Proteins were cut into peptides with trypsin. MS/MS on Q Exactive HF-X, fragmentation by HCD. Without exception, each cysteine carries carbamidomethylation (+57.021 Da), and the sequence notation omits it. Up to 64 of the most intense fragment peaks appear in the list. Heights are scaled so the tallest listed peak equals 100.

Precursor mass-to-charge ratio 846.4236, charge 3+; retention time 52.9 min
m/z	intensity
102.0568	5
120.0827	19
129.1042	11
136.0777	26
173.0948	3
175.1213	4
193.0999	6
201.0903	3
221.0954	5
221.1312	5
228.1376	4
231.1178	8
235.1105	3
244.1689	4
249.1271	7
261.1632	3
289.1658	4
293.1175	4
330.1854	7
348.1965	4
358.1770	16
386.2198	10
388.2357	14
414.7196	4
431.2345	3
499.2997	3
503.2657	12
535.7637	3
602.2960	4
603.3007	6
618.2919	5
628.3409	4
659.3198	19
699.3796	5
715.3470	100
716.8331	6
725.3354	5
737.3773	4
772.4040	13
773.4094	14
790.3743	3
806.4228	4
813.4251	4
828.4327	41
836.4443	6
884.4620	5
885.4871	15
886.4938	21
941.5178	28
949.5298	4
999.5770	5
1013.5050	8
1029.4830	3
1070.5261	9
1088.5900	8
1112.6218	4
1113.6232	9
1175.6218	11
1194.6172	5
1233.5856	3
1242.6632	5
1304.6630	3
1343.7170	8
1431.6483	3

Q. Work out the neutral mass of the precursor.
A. The neutral mass is 2536.249 Da, from (m/z − 1.00728) × 3.

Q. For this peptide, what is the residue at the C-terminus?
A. Arginine, symbol R.

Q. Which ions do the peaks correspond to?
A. 102.0568 = immonium E, 120.0827 = immonium F, 136.0777 = immonium Y, 173.0948 = int. EA-CO, 175.1213 = y1, 193.0999 = int. GY-CO, 201.0903 = int. EA, 221.0954 = int. GY, 235.1105 = int. SF, 261.1632 = int. FI, 289.1658 = y3, 293.1175 = int. YE, 358.1770 = y7++, 388.2357 = y4, 414.7196 = y8++, 499.2997 = b5, 503.2657 = y5, 535.7637 = b11++, 618.2919 = y6, 628.3409 = b6, 699.3796 = b7, 715.3470 = y7, 725.3354 = b14++, 813.4251 = b8, 828.4327 = y8, 884.4620 = b9, 941.5178 = y9, 1013.5050 = b10, 1070.5261 = b11, 1088.5900 = y10, 1175.6218 = y11, 1233.5856 = b12, 1304.6630 = y12, 1431.6483 = b14-H2O

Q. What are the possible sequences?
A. GALKEEANAEGYESFIIPDDVGGR
Confidence: very high, 99%
Likely interfering peptide: FTVTENIILGSEPNR, 2+, precursor 845.45. Ions: 249.1271 = b2, 348.1965 = b3, 386.2198 = y3, 602.2960 = y5, 659.3198 = y6, 772.4040 = y7, 885.4871 = y8, 1112.6218 = y10